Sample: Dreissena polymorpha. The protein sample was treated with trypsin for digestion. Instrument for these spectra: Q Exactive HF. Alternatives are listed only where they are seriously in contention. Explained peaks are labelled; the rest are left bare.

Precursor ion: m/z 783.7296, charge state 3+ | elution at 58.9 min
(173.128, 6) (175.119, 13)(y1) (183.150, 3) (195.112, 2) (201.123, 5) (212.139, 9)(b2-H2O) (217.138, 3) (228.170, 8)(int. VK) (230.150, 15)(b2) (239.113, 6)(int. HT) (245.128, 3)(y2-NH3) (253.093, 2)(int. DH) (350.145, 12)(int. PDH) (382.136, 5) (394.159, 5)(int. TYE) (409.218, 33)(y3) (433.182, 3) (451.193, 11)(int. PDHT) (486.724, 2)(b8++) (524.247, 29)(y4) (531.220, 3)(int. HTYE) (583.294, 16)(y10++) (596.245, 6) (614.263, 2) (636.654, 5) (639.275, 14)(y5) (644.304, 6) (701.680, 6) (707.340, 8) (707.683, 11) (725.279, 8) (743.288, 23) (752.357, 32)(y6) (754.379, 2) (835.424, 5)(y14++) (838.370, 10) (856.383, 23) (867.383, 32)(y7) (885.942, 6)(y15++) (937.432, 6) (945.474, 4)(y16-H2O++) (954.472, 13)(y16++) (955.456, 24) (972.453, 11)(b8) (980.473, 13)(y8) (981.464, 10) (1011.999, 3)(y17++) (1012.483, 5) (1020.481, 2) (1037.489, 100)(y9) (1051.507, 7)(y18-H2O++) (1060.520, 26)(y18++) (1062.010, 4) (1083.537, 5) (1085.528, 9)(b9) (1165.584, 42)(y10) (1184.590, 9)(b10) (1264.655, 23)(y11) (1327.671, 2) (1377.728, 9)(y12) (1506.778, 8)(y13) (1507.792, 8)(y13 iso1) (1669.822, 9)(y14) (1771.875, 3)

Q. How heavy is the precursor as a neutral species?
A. Computed: 2348.167 Da. Method: (m/z − 1.00728) × 3.

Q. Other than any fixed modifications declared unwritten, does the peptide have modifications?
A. Nope.

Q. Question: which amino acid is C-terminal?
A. Arginine (R).

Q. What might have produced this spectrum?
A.
- TKPDHTYEIVKGLDIDDFSR: confident, 99%

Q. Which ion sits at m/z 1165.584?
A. For m/z 1165.584, the assignment is y10: the last 10 residues (KGLDIDDFSR), charge 1+.

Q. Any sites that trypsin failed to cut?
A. The enzyme failed to cut after K11, giving a count of 1.

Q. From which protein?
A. Malate dehydrogenase (DPMN_087877, A0A9D4QVX1), residues 291 to 310; it is shared, with other genes numbering 1.